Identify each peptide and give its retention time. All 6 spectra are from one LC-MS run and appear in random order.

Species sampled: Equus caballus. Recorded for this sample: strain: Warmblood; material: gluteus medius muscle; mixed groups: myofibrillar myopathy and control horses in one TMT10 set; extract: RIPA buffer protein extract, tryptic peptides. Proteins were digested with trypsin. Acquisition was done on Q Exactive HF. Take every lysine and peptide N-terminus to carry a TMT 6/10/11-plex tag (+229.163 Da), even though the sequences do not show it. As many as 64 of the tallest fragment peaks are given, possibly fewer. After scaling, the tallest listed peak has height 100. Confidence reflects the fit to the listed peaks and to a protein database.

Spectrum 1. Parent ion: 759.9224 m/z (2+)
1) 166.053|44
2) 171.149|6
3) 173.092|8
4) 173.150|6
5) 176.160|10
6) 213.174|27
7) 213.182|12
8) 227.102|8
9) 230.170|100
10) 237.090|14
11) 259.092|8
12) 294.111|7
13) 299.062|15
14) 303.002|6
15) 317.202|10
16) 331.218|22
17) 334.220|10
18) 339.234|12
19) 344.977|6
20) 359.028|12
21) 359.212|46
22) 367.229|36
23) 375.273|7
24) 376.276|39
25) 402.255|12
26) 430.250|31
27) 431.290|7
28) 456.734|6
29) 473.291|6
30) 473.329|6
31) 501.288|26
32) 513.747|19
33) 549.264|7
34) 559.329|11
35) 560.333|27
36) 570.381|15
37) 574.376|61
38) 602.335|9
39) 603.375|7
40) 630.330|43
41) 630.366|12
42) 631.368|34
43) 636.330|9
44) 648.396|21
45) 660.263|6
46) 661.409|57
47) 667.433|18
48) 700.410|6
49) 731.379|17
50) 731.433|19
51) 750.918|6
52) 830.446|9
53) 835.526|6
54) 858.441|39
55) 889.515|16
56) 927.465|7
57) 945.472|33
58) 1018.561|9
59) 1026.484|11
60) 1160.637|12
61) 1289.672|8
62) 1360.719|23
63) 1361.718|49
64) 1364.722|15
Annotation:
m/z 376.28: y1+ +K
m/z 574.38: y3+ +PT
m/z 661.41: y4+ +S
m/z 889.52: y6+ +EV
m/z 1018.56: y7+ +E
m/z 1160.64: y9+ +AA
m/z 359.21: b1+ +E
m/z 430.25: b2+ +A
m/z 501.29: b3+ +A
m/z 630.33: b4+ +E
m/z 858.44: b6+ +EV
m/z 945.47: b7+ +S
m/z 927.47: b7-H2O+
m/z 331.22: a1+
m/z 402.26: a2+
m/z 473.29: a3+
m/z 602.34: a4+
m/z 830.45: a6+
m/z 750.92: precursor-H2O++
m/z 230.17: intact tag
Proposed peptides:
1) EAAEEVSPTK | 99%
Retention time: 39.8 min

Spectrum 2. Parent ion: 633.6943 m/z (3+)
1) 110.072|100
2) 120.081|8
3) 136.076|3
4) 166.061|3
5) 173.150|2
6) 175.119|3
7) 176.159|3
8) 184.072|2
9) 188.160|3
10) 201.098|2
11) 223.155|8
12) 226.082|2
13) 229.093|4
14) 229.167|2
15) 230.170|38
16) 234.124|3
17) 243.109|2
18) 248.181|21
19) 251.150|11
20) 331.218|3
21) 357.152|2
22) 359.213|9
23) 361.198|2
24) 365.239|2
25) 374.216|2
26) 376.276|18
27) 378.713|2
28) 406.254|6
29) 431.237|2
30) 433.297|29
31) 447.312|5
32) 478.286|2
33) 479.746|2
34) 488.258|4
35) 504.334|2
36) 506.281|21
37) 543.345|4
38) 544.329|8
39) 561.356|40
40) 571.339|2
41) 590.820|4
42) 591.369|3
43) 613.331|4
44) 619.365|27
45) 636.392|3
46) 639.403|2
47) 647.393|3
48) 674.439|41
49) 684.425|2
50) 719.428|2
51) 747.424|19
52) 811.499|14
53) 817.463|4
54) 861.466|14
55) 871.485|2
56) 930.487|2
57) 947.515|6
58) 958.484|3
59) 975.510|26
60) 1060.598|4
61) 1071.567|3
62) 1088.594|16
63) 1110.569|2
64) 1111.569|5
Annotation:
m/z 376.28: y1+ +K
m/z 433.30: y2+ +G
m/z 561.36: y3+ +Q
m/z 674.44: y4+ +L
m/z 811.50: y5+ +H
m/z 406.25: y5++
m/z 359.21: b1+ +E
m/z 506.28: b2+ +F
m/z 619.37: b3+ +L
m/z 747.42: b4+ +Q
m/z 861.47: b5+ +N
m/z 975.51: b6+ +N
m/z 1088.59: b7+ +L
m/z 613.33: b8++ +H
m/z 543.35: y3-H2O+
m/z 544.33: y3-NH3+
m/z 958.48: b6-NH3+
m/z 1071.57: b7-NH3+
m/z 331.22: a1+
m/z 478.29: a2+
m/z 591.37: a3+
m/z 719.43: a4+
m/z 947.52: a6+
m/z 1060.60: a7+
m/z 201.10: int. NN-CO
m/z 223.16: int. LH-CO
m/z 229.09: int. NN
m/z 243.11: int. QN
m/z 251.15: int. LH
m/z 357.15: int. QNN
m/z 110.07: Imm-H
m/z 120.08: Imm-F
m/z 230.17: intact tag
Proposed peptides:
1) EFLQNNLHLQGK | 99%
Retention time: 59.9 min

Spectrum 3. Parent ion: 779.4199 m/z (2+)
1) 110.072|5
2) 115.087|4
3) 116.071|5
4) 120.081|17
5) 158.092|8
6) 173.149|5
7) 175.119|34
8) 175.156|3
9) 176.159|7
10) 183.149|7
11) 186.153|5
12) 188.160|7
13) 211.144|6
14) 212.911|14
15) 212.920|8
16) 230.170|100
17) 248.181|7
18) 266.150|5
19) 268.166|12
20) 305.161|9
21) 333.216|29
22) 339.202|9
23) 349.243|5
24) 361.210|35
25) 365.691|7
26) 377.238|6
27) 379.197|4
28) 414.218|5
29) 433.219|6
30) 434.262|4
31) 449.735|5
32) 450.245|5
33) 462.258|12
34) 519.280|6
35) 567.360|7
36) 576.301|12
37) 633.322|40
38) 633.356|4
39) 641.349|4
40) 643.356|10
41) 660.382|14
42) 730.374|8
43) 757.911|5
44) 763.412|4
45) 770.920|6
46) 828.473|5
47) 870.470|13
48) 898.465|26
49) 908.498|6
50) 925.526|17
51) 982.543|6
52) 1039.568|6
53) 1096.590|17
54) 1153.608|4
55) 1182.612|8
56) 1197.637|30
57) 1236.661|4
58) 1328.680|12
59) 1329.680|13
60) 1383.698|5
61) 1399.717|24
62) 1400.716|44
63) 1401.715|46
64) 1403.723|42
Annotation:
m/z 175.12: y1+ +R
m/z 450.25: y4+ +GAF
m/z 660.38: y6+ +PL
m/z 828.47: y8+ +PA
m/z 925.53: y9+ +P
m/z 982.54: y10+ +G
m/z 1039.57: y11+ +G
m/z 1096.59: y12+ +G
m/z 1197.64: y13+ +T
m/z 361.21: b1+ +M
m/z 462.26: b2+ +T
m/z 519.28: b3+ +G
m/z 576.30: b4+ +G
m/z 633.32: b5+ +G
m/z 730.37: b6+ +P
m/z 898.47: b8+ +PA
m/z 1236.66: b12+
m/z 158.09: y1-NH3+
m/z 305.16: y2-NH3+
m/z 433.22: y4-NH3+
m/z 643.36: y6-NH3+
m/z 908.50: y9-NH3+
m/z 333.22: a1+
m/z 434.26: a2+
m/z 870.47: a8+
m/z 183.15: int. PL-CO
m/z 211.14: int. PL
m/z 266.15: int. PPA
m/z 268.17: int. PLG
m/z 339.20: int. APLG
m/z 120.08: Imm-F
m/z 230.17: intact tag
Proposed peptides:
1) MTGGGPPAPLGAFR | 99%
Retention time: 64.8 min

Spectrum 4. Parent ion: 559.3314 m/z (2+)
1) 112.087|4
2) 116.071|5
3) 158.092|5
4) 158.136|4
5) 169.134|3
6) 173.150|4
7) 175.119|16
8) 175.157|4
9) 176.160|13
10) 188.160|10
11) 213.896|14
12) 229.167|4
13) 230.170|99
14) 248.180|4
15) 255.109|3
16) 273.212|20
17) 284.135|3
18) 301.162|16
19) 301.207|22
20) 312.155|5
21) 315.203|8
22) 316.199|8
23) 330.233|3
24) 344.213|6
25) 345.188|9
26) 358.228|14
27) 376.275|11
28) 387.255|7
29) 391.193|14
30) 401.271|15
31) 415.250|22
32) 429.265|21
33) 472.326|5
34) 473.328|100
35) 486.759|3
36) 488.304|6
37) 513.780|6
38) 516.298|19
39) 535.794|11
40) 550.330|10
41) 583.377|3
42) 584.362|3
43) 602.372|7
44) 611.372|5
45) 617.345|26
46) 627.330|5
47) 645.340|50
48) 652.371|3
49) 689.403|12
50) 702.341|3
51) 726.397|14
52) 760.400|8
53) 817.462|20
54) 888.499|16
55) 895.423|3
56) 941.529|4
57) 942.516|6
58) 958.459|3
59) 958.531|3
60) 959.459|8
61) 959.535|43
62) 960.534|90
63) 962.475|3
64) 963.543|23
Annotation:
m/z 376.28: y1+ +K
m/z 473.33: y2+ +P
m/z 602.37: y3+ +E
m/z 689.40: y4+ +S
m/z 817.46: y6+ +GA
m/z 301.21: b1+ +A
m/z 358.23: b2+ +G
m/z 429.27: b3+ +A
m/z 516.30: b4+ +S
m/z 645.34: b5+ +E
m/z 584.36: y3-H2O+
m/z 627.33: b5-H2O+
m/z 273.21: a1+
m/z 330.23: a2+
m/z 401.27: a3+
m/z 488.30: a4+
m/z 617.35: a5+
m/z 550.33: precursor-H2O++
m/z 230.17: intact tag
Proposed peptides:
1) AGASEPK | 99%
Retention time: 26.4 min

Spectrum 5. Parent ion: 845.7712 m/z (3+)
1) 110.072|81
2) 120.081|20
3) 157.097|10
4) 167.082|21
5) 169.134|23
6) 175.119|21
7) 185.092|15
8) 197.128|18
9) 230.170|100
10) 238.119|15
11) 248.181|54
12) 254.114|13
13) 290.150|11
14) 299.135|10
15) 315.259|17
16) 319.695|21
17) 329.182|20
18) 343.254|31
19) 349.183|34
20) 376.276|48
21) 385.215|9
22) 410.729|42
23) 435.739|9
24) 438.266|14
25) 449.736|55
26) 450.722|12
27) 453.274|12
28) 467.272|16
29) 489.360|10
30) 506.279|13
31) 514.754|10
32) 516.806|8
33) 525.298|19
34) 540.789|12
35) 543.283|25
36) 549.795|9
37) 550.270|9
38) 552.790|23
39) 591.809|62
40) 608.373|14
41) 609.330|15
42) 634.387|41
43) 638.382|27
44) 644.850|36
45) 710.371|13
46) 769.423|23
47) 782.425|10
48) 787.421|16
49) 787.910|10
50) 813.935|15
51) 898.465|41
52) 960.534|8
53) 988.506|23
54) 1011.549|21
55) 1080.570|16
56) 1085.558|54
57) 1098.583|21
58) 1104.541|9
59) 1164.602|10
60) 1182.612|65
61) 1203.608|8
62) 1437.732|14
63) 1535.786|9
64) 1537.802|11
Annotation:
m/z 175.12: y1+ +R
m/z 349.18: y3+ +SS
m/z 988.51: y10+
m/z 1085.56: y11+ +P
m/z 543.28: y11++
m/z 1182.61: y12+ +P
m/z 591.81: y12++
m/z 1437.73: y15+ +PSA
m/z 438.27: b2+ +AH
m/z 525.30: b3+ +S
m/z 638.38: b4+ +L
m/z 319.70: b4++
m/z 769.42: b5+ +M
m/z 385.22: b5++
m/z 898.47: b6+ +E
m/z 449.74: b6++
m/z 1011.55: b7+ +L
m/z 506.28: b7++
m/z 1098.58: b8+ +S
m/z 549.80: b8++
m/z 1164.60: y12-H2O+
m/z 710.37: y15-H2O++
m/z 1080.57: b8-H2O+
m/z 540.79: b8-H2O++
m/z 157.10: int. SP-CO
m/z 167.08: int. SP-H2O
m/z 185.09: int. SP
m/z 299.14: int. PGGS
m/z 110.07: Imm-H
m/z 230.17: intact tag
Proposed peptides:
1) AHSLMELSPSAPPGGSPLLDSSR | 99%
Retention time: 66.9 min

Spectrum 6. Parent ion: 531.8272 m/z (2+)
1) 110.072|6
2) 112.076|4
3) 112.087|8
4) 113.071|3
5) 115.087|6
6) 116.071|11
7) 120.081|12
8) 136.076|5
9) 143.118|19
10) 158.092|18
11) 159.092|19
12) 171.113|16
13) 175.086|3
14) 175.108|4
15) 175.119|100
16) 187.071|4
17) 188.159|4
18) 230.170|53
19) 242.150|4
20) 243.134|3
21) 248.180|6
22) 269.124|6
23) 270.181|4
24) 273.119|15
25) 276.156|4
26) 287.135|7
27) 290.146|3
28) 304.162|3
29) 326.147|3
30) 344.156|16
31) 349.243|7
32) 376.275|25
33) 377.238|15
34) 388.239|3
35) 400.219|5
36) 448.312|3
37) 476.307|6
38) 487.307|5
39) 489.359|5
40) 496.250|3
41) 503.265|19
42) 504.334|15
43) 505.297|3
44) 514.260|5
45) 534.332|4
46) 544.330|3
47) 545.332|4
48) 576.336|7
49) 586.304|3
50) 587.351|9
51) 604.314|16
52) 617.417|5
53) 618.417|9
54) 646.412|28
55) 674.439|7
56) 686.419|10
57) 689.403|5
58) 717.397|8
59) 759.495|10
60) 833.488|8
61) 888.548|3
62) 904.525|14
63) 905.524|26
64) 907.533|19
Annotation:
m/z 175.12: y1+ +R
m/z 304.16: y2+ +E
m/z 587.35: y5+ +GLL
m/z 686.42: y6+ +V
m/z 377.24: b1+ +F
m/z 476.31: b2+ +V
m/z 646.41: b4+ +GL
m/z 759.50: b5+ +L
m/z 158.09: y1-NH3+
m/z 287.14: y2-NH3+
m/z 400.22: y3-NH3+
m/z 349.24: a1+
m/z 448.31: a2+
m/z 618.42: a4+
m/z 270.18: int. VGL
m/z 112.09: Imm-R-NH3
m/z 120.08: Imm-F
m/z 230.17: intact tag
Proposed peptides:
1) FVGLLER | 99%
Retention time: 67.7 min